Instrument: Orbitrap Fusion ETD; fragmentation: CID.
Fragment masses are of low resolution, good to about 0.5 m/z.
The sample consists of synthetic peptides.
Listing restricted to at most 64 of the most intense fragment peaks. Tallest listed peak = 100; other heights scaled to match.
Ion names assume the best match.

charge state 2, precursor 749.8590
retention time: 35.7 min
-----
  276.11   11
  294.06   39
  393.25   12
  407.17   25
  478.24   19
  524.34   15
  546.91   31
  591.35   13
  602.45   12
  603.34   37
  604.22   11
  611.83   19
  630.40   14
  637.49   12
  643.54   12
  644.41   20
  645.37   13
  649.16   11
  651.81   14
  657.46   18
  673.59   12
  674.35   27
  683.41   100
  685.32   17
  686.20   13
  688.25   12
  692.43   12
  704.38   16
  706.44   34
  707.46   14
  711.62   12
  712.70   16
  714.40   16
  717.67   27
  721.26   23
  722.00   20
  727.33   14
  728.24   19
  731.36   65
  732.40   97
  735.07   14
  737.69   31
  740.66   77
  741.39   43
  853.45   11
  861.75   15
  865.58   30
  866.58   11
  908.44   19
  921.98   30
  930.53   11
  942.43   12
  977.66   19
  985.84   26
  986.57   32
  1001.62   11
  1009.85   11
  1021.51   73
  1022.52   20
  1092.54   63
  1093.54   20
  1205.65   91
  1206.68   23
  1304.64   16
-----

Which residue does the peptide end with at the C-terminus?
It is aspartate (D).

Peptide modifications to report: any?
Yes, it has carbamidomethylation on C12.

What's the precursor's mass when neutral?
1497.703 Da, obtained as 2 × (m/z − 1.00728).

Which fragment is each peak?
{"294.06": "y2", "407.17": "y3", "478.24": "y4", "591.35": "y5", "704.38": "y6", "942.43": "y8", "1304.64": "y11", "908.44": "b8", "1021.51": "b9", "1092.54": "b10", "546.91": "b10++", "1205.65": "b11", "603.34": "b11++", "683.41": "b12++", "740.66": "p-H2O++", "1022.52": "b9 isotope", "1093.54": "b10 isotope", "1206.68": "b11 isotope"}

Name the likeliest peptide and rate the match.
GHFNTTHLLALC[Carbamidomethyl]D (confidence 99%)

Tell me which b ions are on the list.
b8, b9, b10, b11 and b12.

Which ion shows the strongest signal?
For m/z 683.41, the assignment is b12++: the first 12 residues (GHFNTTHLLALC), charge 2+.